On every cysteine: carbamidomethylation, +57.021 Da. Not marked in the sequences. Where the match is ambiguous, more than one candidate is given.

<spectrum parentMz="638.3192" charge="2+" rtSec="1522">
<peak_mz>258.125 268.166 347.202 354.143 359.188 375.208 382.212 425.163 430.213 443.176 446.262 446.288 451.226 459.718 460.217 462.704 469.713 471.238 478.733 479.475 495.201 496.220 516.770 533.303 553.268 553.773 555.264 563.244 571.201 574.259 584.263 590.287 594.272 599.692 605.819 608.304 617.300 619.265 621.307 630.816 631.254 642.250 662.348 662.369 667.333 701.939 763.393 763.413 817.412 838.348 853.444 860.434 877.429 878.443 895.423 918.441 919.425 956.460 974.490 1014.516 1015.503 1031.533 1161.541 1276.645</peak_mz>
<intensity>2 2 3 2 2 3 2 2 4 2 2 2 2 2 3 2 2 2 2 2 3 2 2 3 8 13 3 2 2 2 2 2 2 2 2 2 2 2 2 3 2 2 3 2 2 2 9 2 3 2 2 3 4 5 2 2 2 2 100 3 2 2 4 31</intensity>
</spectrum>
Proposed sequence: IGMPNTESVATR (99%)
PTMs: none; Formula: C52H90N16O19S; Precursor mass error: -3.9 ppm; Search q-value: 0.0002; Species: Caulobacter vibrioides; Measured neutral mass: 1274.624 Da; Stretches of unproven order: I1-G2, S8-V9, A10-R12
Peaks accounted for:
y3+	347.202
y8-H2O++	430.213
b5-NH3+	496.220
y5+	533.303
y10++	553.268
y6+	662.348
y7+	763.393
y8+	877.429
y9+	974.490

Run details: Sample origin: Caulobacter vibrioides NA1000. Proteins were subjected to digestion with trypsin. Acquisition was done on timsTOF Pro.